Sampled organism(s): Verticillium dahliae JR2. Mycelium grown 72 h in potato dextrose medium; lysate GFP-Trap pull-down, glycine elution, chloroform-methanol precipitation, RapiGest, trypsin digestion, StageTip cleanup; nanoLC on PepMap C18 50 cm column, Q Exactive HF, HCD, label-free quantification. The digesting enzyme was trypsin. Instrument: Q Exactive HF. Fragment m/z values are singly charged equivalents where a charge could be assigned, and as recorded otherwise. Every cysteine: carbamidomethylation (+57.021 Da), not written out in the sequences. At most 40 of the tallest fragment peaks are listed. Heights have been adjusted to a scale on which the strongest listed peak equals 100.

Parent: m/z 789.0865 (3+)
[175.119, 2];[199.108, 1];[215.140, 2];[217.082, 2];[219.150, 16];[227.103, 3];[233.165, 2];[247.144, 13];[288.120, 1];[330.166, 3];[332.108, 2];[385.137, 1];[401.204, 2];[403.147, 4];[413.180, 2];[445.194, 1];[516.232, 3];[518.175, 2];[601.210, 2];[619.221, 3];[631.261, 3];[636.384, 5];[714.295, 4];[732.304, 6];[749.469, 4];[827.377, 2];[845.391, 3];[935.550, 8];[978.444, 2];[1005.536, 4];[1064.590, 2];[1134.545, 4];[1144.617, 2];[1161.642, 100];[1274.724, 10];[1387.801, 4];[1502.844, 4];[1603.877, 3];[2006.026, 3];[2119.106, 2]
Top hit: VFITDDATDLIPEWLSFVKGV
Reliability: 99%
Mods: none | Matched intensity: 83% | Cleavages seen: 11 of 20 | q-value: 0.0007 | Observed mass: 2364.238 Da | Peptide ends: one end was not made by the enzyme
Fragment matches:
| m/z | ion |
|---|---|
| 636.384 | y6 |
| 749.469 | y7 |
| 935.550 | y8 |
| 1064.590 | y9 |
| 1161.642 | y10 |
| 1274.724 | y11 |
| 1387.801 | y12 |
| 1502.844 | y13 |
| 1603.877 | y14 |
| 2006.026 | y18 |
| 2119.106 | y19 |
| 247.144 | b2 |
| 978.444 | b9 |
| 1144.617 | y10-NH3 |
| 845.391 | b8-H2O |
| 219.150 | a2 |
| 199.108 | PE-CO internal |
| 215.140 | IT internal |
| 217.082 | TD internal |
| 227.103 | PE internal |
| 288.120 | DAT internal |
| 330.166 | ITD internal |
| 401.204 | ATDL internal |
| 403.147 | TDDA internal |
| 445.194 | ITDD internal |